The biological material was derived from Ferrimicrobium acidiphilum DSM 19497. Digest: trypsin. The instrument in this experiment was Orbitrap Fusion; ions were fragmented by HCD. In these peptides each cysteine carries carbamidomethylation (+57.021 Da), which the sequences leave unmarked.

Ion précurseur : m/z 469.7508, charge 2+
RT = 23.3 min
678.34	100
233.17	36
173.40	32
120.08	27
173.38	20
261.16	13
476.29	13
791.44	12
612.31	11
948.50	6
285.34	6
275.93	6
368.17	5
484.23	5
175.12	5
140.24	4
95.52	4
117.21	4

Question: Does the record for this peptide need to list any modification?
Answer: No modifications to list.

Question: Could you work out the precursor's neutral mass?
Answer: The calculation (m/z − 1.00728) × 2 returns 937.487 Da.

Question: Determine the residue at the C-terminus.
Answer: R, that is, arginine.

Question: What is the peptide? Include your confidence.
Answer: FLSDTVTR
Confidence: 99%

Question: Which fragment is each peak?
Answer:
y1 +R 175.12
y4 +TVT 476.29
y6 +SD 678.34
y7 +L 791.44
b2 +FL 261.16
a2 233.17
immonium F 120.08

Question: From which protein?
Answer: Aerobic cobaltochelatase subunit CobN (cobN, A0A0D8FQX3), residues 124 to 131.

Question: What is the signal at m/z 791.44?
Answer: m/z 791.44 is identified as y7, representing the last 7 residues (LSDTVTR), charge 1+.